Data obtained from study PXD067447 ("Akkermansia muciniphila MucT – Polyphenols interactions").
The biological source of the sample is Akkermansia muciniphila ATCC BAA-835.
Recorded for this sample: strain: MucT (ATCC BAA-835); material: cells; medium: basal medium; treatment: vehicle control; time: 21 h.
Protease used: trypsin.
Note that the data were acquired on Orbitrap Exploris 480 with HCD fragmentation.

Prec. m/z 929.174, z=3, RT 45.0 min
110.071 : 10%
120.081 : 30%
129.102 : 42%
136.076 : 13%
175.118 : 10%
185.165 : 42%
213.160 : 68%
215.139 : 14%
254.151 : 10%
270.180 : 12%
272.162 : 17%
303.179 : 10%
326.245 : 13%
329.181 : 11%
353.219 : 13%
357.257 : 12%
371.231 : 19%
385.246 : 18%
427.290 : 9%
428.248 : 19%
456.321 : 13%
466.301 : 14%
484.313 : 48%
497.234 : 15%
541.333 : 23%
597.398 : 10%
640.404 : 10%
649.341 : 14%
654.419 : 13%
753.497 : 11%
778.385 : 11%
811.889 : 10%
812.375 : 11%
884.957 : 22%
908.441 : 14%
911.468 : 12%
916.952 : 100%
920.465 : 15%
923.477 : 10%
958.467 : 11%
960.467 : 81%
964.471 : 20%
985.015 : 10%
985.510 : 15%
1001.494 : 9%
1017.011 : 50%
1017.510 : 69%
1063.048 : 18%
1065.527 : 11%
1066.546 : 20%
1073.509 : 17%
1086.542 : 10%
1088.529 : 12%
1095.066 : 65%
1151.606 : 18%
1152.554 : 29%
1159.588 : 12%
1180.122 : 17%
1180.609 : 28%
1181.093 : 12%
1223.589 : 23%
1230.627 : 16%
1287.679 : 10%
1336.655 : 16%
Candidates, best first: {"IVITGIGVISPLGNDLASTWEAM[+15.9949]KAGR": "99%"}
Molecular formula: C123H205N33O38S
Theoretical neutral mass: 2784.4844 Da
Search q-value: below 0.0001
Protein match: 3-oxoacyl-[acyl-carrier-protein] synthase 2 (Amuc_1327, B2UKM8)
Order not shown by the fragments: I1-V2, P11-L12, G13-D15, A22-K24, A25-G26
Ions assigned: 175.118: y1; 185.165: a2; 213.160: b2; 215.139: internal-IT; 254.151: internal-ITG-H2O; 270.180: internal-IGV; 272.162: internal-ITG; 303.179: y3; 326.245: b3; 329.181: internal-TGIG; 371.231: internal-VITG; 385.246: internal-ITGI; 427.290: b4; 456.321: a5; 466.301: b5-H2O; 484.313: b5; 497.234: internal-PLGND; 597.398: b6; 649.341: y6; 654.419: b7; 753.497: b8; 778.385: y7; 811.889: y15²⁺; 884.957: y17-CH4SO²⁺; 908.441: y17-NH3²⁺; 916.952: y17²⁺; 923.477: precursor-NH3³⁺; 960.467: y18²⁺; 964.471: y8; 985.015: y19-CH4SO²⁺; 985.510: y19-CH4SO²⁺ isotope; 1017.011: y19²⁺; 1017.510: y19²⁺ isotope; 1065.527: y9; 1066.546: y20²⁺; 1086.542: y21-NH3²⁺; 1095.066: y21²⁺; 1151.606: y22²⁺; 1152.554: y10; 1159.588: y11-CH4SO; 1180.122: y23²⁺; 1223.589: y11; 1230.627: y24²⁺; 1336.655: y12